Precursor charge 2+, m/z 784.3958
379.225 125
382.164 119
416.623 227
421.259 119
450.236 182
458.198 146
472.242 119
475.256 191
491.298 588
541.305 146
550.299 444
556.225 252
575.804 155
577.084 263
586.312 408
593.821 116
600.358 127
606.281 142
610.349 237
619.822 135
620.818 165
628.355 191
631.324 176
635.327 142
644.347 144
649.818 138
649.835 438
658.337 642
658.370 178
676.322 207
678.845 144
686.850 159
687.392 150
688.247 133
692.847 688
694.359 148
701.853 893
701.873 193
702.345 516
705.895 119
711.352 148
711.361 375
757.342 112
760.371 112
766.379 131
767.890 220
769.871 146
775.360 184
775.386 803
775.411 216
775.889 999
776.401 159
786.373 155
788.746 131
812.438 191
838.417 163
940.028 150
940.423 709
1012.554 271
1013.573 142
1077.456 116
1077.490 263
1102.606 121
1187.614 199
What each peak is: 382.164 (y3), 556.225 (y5), 940.423 (y9), 1077.490 (y10), 491.298 (b4), 628.355 (b5), 812.438 (b7), 450.236 (b8 2+), 1012.554 (b9), 550.299 (b10 2+), 593.821 (b11 2+), 658.337 (b12 2+), 701.853 (b13 2+), 702.345 (y13-NH3 2+), 610.349 (b5-H2O), 649.818 (b12-NH3 2+), 692.847 (b13-H2O 2+), 775.386 (p-H2O 2+), 775.889 (p-NH3 2+), 472.242 (internal PSSIS)
Likeliest peptide: FKSKHPSSISSESF
Confidence: very strong
Alternatives: none close
Chemical formula: C70H106N18O23 | Share of listed intensity explained: 52% | Bond coverage: 9 of 13 | Taxon: Mus musculus | Neutral mass: 1566.777 Da | Order not shown by the fragments: F1-K4, P6-S7

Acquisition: Sample from Mus musculus. Sample details: material: muscle; extract: endogenous peptide extract. The workflow contained no protease digestion step. Instrument used: timsTOF HT.